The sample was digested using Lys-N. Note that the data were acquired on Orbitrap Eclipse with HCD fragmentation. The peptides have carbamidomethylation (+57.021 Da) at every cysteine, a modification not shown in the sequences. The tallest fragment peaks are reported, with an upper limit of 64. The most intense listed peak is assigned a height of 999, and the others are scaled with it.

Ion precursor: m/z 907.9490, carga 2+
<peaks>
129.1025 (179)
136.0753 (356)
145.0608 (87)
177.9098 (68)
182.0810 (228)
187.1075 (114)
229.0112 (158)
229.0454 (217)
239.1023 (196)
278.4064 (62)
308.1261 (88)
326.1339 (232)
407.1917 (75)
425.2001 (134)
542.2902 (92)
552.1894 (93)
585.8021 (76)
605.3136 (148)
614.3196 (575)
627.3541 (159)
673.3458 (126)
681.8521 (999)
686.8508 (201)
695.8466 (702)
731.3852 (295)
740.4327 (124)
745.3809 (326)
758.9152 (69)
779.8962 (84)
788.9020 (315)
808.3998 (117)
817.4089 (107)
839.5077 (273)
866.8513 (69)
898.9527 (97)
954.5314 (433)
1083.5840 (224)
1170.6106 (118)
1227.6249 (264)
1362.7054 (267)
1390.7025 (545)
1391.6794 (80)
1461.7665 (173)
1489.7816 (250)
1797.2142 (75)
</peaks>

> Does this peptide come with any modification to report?
No reportable modification.

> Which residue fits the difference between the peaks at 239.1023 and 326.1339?
Difference 87.0316, in line with serine (S) (residue mass 87.0320).

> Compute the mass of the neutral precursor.
1813.883 Da. Working: subtract the proton mass 1.00728 from the m/z, then multiply by 2.

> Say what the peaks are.
695.8466 -> b_13++, 614.3196 -> b_12++, 1390.7025 -> b_13, 954.5314 -> b_9, 136.0753 -> immonium Y, 745.3809 -> b_14++, 788.9020 -> b_15++, 839.5077 -> b_8, 1362.7054 -> a_13, 1227.6249 -> b_12, 1489.7816 -> b_14, 326.1339 -> y_3, 182.0810 -> y_1, 1083.5840 -> b_10, 686.8508 -> b_13-H2O++, 239.1023 -> y_2, 1461.7665 -> a_14, 627.3541 -> b_6, 605.3136 -> b_12-H2O++, 425.2001 -> y_4, 740.4327 -> b_7, 1170.6106 -> b_11, 808.3998 -> b_16-H2O++, 187.1075 -> internal-VS, 817.4089 -> b_16++, 898.9527 -> precursor-H2O++, 542.2902 -> b_10++, 308.1261 -> y_3-H2O, 145.0608 -> internal-SG, 779.8962 -> b_15-H2O++, 585.8021 -> b_11++, 407.1917 -> y_4-H2O

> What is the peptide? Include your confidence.
KAGRVDLVDESGYVSGY
Estimated probability: 0.99

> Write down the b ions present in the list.
b6, b7, b8, b9, b10, b11, b12, b13, b14, b15 and b16.

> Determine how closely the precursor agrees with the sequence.
The error is -0.7 ppm relative to the theoretical m/z of 907.9496.

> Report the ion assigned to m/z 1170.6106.
The identity of the m/z 1170.6106 peak is b_11: the first 11 residues (KAGRVDLVDES), charge 1+.

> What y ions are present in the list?
y1, y2, y3 and y4.